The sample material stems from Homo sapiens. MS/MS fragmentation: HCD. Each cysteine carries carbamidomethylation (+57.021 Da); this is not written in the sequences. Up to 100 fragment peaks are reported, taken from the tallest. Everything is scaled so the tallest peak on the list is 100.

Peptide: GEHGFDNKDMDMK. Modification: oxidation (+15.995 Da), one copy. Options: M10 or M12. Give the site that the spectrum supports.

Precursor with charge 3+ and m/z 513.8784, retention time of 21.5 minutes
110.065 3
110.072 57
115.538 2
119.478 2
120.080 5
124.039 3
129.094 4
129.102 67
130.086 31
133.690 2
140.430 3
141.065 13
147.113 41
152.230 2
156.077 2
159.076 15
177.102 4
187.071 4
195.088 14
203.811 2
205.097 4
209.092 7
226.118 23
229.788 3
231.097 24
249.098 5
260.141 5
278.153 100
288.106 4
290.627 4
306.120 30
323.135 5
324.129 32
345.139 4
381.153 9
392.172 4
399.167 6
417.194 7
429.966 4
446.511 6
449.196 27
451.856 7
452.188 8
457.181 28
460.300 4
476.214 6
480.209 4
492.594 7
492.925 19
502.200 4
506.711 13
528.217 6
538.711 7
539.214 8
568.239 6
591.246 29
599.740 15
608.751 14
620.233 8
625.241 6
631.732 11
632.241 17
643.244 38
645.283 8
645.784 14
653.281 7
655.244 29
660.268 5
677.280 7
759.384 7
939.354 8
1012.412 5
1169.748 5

M10 is the site: GEHGFDNKDM[Oxidation]DMK. Modification at M10 explains y2 at 278.153 and b11²⁺ at 631.732; modification at M12 does not.

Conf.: high
Matched peaks:
110.072	imm. H
120.080	imm. F
129.102	y1-H2O
130.086	y1-NH3
147.113	y1
159.076	a2
177.102	GF-CO internal
187.071	b2
195.088	HG internal
205.097	GF internal
260.141	y2-H2O
278.153	y2
306.120	b3-H2O
324.129	b3
381.153	b4
392.172	y6²⁺
417.194	y7-CH4SO²⁺
449.196	y7²⁺
451.856	y11³⁺
452.188	y11³⁺ isotope
457.181	HGFD internal
476.214	y4-CH4SO
506.711	y8²⁺
528.217	b5
591.246	y5-CH4SO
599.740	y10-H2O²⁺
608.751	y10²⁺
625.241	b6-H2O
631.732	b11²⁺
643.244	b6
645.283	y11-CH4SO²⁺
655.244	y5
677.280	y11²⁺
1012.412	y8